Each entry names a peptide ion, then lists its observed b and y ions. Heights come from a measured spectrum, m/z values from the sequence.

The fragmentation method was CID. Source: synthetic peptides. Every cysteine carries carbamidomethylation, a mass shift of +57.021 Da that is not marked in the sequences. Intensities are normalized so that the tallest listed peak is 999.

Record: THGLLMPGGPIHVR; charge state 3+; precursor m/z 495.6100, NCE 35
148.571 1 b3²⁺
175.119 13 y1
205.113 1 b4²⁺
206.127 10 y3²⁺
239.114 150 b2
261.655 1 b5²⁺
262.669 2 y4²⁺
274.187 29 y2
296.135 21 b3
311.195 113 y5²⁺
327.176 7 b6²⁺
339.706 119 y6²⁺
368.217 16 y7²⁺
375.702 8 b7²⁺
404.213 14 b8²⁺
409.219 32 b4
411.246 91 y3
416.743 999 y8²⁺
432.723 28 b9²⁺
481.250 24 b10²⁺
482.263 87 y9²⁺
522.303 122 b5
524.330 37 y4
537.792 3 b11²⁺
538.805 47 y10²⁺
595.347 44 y11²⁺
606.321 21 b12²⁺
621.383 127 y5
623.858 659 y12²⁺
653.344 352 b6
655.856 25 b13²⁺
678.405 55 y6
692.388 2 y13²⁺
735.426 110 y7
750.397 1 b7
807.418 25 b8
832.479 288 y8
864.440 54 b9
963.519 11 y9
1074.576 5 b11
1076.603 1 y10
1211.635 1 b12

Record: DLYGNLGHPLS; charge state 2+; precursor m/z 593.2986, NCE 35
219.134 11 y2
229.118 150 b2
312.179 3 y6²⁺
316.187 151 y3
369.201 5 y7²⁺
392.182 150 b3
449.203 73 b4
453.246 84 y4
479.243 999 y9²⁺
484.235 71 b9²⁺
510.267 572 y5
535.785 59 y10²⁺
540.777 900 b10²⁺
563.246 93 b5
623.351 156 y6
676.330 288 b6
733.352 36 b7
737.394 135 y7
794.416 686 y8
870.410 213 b8
957.479 514 y9
967.463 29 b9
1070.563 2 y10
1080.547 32 b10

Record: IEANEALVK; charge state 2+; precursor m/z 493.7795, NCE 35
147.113 13 y1
243.134 317 b2
246.181 22 y2
314.171 37 b3
337.198 1 y6²⁺
359.265 20 y3
372.716 3 y7²⁺
428.214 15 b4
430.302 30 y4
437.237 12 y8²⁺
557.257 10 b5
559.345 27 y5
628.294 8 b6
673.388 91 y6
741.378 9 b7
744.425 999 y7
840.446 28 b8
873.468 131 y8

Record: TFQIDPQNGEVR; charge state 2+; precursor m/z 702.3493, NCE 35
249.123 45 b2
274.187 50 y2
377.182 306 b3
400.206 68 y7²⁺
403.230 20 y3
457.720 16 y8²⁺
460.251 107 y4
490.266 259 b4
514.262 8 y9²⁺
574.294 82 y5
578.291 611 y10²⁺
605.293 543 b5
651.826 42 y11²⁺
799.406 999 y7
830.404 50 b7
914.433 780 y8
944.447 48 b8
1001.469 12 b9
1027.517 451 y9
1130.511 51 b10
1155.575 94 y10
1229.580 52 b11

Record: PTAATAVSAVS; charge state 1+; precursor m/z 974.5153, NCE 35
276.155 1 y3
341.182 45 b4
363.187 2 y4
442.230 45 b5
462.256 2 y5
513.267 83 b6
533.293 3 y6
612.335 332 b7
634.341 12 y7
699.367 123 b8
705.378 7 y8
770.404 419 b9
776.415 4 y9
869.473 999 b10

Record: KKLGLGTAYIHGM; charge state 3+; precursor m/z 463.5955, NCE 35
129.102 1 b2²⁺
150.058 31 y1
185.644 1 b3²⁺
207.080 177 y2
214.155 2 b4²⁺
229.115 4 y4²⁺
257.197 38 b2
270.697 33 b5²⁺
299.208 28 b6²⁺
310.647 190 y5²⁺
344.139 157 y3
346.165 157 y6²⁺
349.732 68 b7²⁺
370.281 26 b3
385.250 218 b8²⁺
396.689 114 y7²⁺
425.200 38 y8²⁺
427.303 40 b4
457.223 537 y4
481.742 5 y9²⁺
510.253 8 y10²⁺
523.324 128 b10²⁺
540.387 122 b5
566.795 38 y11²⁺
591.853 248 b11²⁺
597.408 97 b6
620.286 999 y5
620.364 999 b12²⁺
630.842 242 y12²⁺
691.323 458 y6
698.456 62 b7
769.493 37 b8
792.371 54 y7
849.392 54 y8
932.556 4 b9
1019.498 1 y10
1045.641 7 b10
1132.582 1 y11

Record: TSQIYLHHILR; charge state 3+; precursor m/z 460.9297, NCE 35
175.119 6 y1
189.087 91 b2
201.147 1 y3²⁺
269.677 35 y4²⁺
288.203 20 y2
317.146 27 b3
338.206 75 y5²⁺
394.748 76 y6²⁺
401.287 24 y3
422.222 6 b7²⁺
430.230 42 b4
476.280 286 y7²⁺
490.751 13 b8²⁺
532.822 647 y8²⁺
538.346 47 y4
547.293 12 b9²⁺
593.293 7 b5
596.851 999 y9²⁺
640.367 264 y10²⁺
675.405 21 y5
706.377 2 b6
788.489 3 y6
843.436 5 b7
951.552 9 y7
980.495 2 b8
1093.579 1 b9

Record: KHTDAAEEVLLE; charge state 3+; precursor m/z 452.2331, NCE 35
148.060 110 y1
184.108 1 b3²⁺
261.145 57 y2
266.161 1 b2
277.140 2 b5²⁺
312.659 3 b6²⁺
367.209 3 b3
374.229 9 y3
377.180 3 b7²⁺
441.701 7 b8²⁺
473.297 3 y4
547.777 228 b10²⁺
553.273 5 b5
602.340 2 y5
604.320 999 b11²⁺
613.799 11 y11²⁺
624.310 5 b6
731.382 1 y6
753.353 2 b7
882.395 1 b8
981.464 1 b9
1094.548 2 b10

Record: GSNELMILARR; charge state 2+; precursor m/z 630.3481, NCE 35
259.104 39 b3
331.220 66 y2
380.237 116 y6²⁺
388.146 161 b4
402.257 93 y3
436.779 999 y7²⁺
501.230 211 b5
501.300 211 y8²⁺
515.341 286 y4
543.292 69 b10²⁺
558.321 224 y9²⁺
601.837 187 y10²⁺
632.271 10 b6
745.355 231 b7
759.466 206 y6
858.439 59 b8
872.550 97 y7
929.476 46 b9
1001.592 19 y8
1085.577 791 b10
1115.635 10 y9

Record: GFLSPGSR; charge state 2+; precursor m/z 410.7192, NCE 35
175.119 9 y1
205.097 373 b2
208.616 27 y4²⁺
252.132 6 y5²⁺
262.151 3 y2
308.674 152 y6²⁺
318.181 557 b3
319.172 105 y3
382.208 19 y7²⁺
405.213 150 b4
416.225 691 y4
502.266 20 b5
503.257 999 y5
559.287 12 b6
616.341 809 y6
646.320 8 b7

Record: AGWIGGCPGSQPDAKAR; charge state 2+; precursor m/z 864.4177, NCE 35
246.156 6 y2
315.145 102 b3
374.251 38 y3
428.229 48 b4
445.288 299 y4
465.244 20 y9²⁺
485.251 34 b5
513.770 104 y10²⁺
542.272 26 b6
560.315 38 y5
593.785 75 y11²⁺
622.296 36 y12²⁺
650.807 192 y13²⁺
657.368 539 y6
702.303 194 b7
707.349 212 y14²⁺
741.843 10 b15²⁺
777.362 10 b16²⁺
785.426 90 y7
799.356 23 b8
800.388 164 y15²⁺
856.377 160 b9
872.458 47 y8
929.480 68 y9
943.409 24 b10
1026.533 999 y10
1071.468 107 b11
1168.520 11 b12
1186.563 122 y11
1243.585 127 y12
1283.547 96 b13
1300.606 353 y13
1354.584 19 b14
1413.690 31 y14
1482.679 29 b15
1553.717 35 b16

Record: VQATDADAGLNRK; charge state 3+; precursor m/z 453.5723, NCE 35
147.113 2 y1
152.111 8 y2²⁺
209.132 1 y3²⁺
228.134 130 b2
294.185 2 y5²⁺
299.171 26 b3
303.214 1 y2
329.703 76 y6²⁺
387.217 4 y7²⁺
400.219 48 b4
417.257 7 y3
422.735 27 y8²⁺
480.249 12 y9²⁺
515.246 8 b5
530.341 4 y4
530.773 84 y10²⁺
566.291 999 y11²⁺
587.362 5 y5
606.802 2 b12²⁺
630.321 111 y12²⁺
658.399 8 y6
701.310 12 b7
772.347 1 b8
773.426 1 y7
829.369 1 b9
844.464 1 y8
959.490 1 y9
1060.538 1 y10